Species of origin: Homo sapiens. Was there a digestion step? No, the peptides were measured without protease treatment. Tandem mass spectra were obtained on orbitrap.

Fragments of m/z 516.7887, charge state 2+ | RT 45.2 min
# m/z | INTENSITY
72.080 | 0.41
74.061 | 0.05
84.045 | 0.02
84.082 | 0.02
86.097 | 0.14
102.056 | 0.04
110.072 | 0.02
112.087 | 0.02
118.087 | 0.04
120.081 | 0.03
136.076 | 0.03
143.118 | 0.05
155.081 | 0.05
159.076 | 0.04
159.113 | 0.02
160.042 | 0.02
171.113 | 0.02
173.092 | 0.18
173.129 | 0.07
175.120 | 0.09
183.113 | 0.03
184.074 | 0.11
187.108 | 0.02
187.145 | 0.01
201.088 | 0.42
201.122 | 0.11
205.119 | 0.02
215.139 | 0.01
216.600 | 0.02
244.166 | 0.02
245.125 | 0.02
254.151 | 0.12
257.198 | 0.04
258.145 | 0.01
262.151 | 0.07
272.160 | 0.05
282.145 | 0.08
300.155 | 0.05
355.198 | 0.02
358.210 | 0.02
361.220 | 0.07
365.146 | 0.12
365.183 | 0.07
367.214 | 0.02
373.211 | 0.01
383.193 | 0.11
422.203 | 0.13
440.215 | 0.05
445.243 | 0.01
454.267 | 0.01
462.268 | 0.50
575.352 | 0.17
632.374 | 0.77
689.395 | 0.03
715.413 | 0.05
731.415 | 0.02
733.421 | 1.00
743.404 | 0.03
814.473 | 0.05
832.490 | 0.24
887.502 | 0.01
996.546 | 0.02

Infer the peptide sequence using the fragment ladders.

The precursor at m/z 516.7887, charge 2+, has a neutral mass of 1031.563 Da.

The y series is read from the C-terminus and starts from water plus a proton (19.018):
y1 175.120: +156.102 = R
y2 262.151: +87.031 = S
y3 361.220: +99.069 = V
y4 462.268: +101.048 = T
y5 575.352: +113.084 = L/I
y6 632.374: +57.022 = G
y7 733.421: +101.047 = T
y8 832.490: +99.069 = V
The last y ion falls 200.08 short of MH+, which corresponds to a gap that could be A + E, or C + P

b ladder, read from the N-terminal end, beginning with a proton (1.007):
b2 201.088: +200.081 = a gap that could be A + E, or C + P
b3 300.155: +99.067 = V

What the steps support is (200.081 Da)VTGLTVSR; they leave the rest open. L = Leu or Ile.

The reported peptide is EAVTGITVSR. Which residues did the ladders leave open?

Gap 200.081 -> EA (200.080)
Its calculated mass is 1031.561 Da, and the precursor gives 1031.563.

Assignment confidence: very strong
Ions assigned:
immonium V: 72.080
immonium T: 74.061
immonium E-H2O: 84.045
immonium L/I: 86.097
a1: 102.056
immonium R-NH3: 112.087
int. AV-CO: 143.118
int. TG: 159.076
int. VS-CO: 159.113
int. AV: 171.113
a2: 173.092
int. VT-CO: 173.129
y1: 175.120
int. VT-H2O: 183.113
int. VS: 187.108
int. IT-CO: 187.145
b2: 201.088
int. VT: 201.122
int. IT: 215.139
y2-NH3: 245.125
int. VTG: 258.145
y2: 262.151
a3: 272.160
b3-H2O: 282.145
b3: 300.155
y7-H2O^2: 358.210
y3: 361.220
y7^2: 367.214
int. TGIT: 373.211
b4-H2O: 383.193
b5-H2O: 440.215
y4-NH3: 445.243
y4: 462.268
y5: 575.352
y6: 632.374
y7-H2O: 715.413
y7: 733.421
y8-H2O: 814.473
y8: 832.490